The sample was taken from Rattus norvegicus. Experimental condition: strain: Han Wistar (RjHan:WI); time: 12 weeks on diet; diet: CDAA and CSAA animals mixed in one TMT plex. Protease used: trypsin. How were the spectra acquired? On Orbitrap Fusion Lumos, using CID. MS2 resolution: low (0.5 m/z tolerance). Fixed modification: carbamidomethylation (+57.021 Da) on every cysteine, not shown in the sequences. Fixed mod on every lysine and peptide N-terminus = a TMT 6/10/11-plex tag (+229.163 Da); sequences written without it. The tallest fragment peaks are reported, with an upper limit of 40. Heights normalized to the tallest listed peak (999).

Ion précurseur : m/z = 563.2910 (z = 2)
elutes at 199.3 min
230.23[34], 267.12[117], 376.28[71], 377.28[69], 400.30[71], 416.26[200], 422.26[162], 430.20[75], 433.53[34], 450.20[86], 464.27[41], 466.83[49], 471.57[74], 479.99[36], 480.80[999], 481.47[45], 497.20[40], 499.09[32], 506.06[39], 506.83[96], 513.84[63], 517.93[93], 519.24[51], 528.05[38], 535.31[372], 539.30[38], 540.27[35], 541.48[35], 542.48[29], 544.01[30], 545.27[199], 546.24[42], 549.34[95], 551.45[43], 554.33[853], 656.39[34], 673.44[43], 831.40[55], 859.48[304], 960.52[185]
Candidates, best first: {"VAASDWTF": "firm, 99%"}
Elemental formula: C50[13C]4H77N10[15N]O15 | Theoretical neutral mass: 1124.5705 Da | Mass error: -2.7 ppm | Explained intensity: 32% | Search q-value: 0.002 | Taxon: Rattus norvegicus | Neutral mass: 1124.567 Da | Specificity: one end was not made by the enzyme | Stretches of unproven order: V1-A2, A3-D5
Annotation: parent-18^2+ at 554.33, b6 at 859.48, b7 at 960.52, y2 at 267.12, b2 at 400.30, b5 at 673.44, b5-17 at 656.39